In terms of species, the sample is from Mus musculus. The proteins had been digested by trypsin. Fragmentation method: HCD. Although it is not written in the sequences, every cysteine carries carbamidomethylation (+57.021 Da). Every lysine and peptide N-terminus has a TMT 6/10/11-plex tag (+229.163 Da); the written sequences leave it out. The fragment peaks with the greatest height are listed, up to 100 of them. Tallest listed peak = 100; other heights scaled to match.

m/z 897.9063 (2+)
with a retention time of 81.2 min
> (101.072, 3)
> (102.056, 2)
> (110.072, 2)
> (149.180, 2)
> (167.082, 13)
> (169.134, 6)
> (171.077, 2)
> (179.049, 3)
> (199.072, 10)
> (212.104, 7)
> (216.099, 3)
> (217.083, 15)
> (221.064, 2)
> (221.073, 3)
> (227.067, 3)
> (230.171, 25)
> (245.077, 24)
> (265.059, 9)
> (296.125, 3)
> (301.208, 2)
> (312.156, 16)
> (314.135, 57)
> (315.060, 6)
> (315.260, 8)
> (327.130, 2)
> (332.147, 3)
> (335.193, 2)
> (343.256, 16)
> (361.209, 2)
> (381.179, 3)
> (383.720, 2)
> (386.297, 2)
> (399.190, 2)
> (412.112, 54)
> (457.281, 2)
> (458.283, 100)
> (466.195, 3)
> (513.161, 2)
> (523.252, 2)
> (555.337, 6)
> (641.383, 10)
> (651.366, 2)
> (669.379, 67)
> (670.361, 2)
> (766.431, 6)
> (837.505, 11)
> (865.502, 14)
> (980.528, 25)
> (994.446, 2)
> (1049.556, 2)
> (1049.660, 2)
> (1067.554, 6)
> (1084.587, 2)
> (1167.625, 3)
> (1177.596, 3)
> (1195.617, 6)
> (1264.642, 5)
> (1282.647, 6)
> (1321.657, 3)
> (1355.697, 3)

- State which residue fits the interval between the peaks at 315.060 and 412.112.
  The gap amounts to 97.052; the matching residue is proline (P) at residue mass 97.053.

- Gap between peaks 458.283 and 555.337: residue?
  The step is 97.054; proline (P) has residue mass 97.053 and matches it.

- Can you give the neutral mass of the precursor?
  The calculation (m/z − 1.00728) × 2 returns 1793.798 Da.

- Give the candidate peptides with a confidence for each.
  IDPNPVDSQSTPS(ph)E
Confidence in the match: 99%

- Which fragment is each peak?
  b2 (458.283) | b4 (669.379) | y3-H3PO4 (314.135) | y3 (412.112) | b7 (980.528) | cleaved tag (230.171) | internal-PVD (312.156) | b1 (343.256) | y2-H3PO4 (217.083) | b6 (865.502) | a6 (837.505) | a4 (641.383) | internal-PS(ph) (265.059) | a1 (315.260) | internal-PN (212.104) | b5 (766.431) | b9 (1195.617) | b3 (555.337) | b10 (1282.647) | y2 (315.060) | b8 (1067.554) | b10-H2O (1264.642) | a9 (1167.625) | imm(Q) (101.072) | internal-SQ (216.099) | b8-H2O (1049.556) | b4-H2O (651.366) | internal-PNPVD (523.252) | y4 (513.161) | internal-DPN (327.130) | internal-PVDS (399.190) | imm(E) (102.056)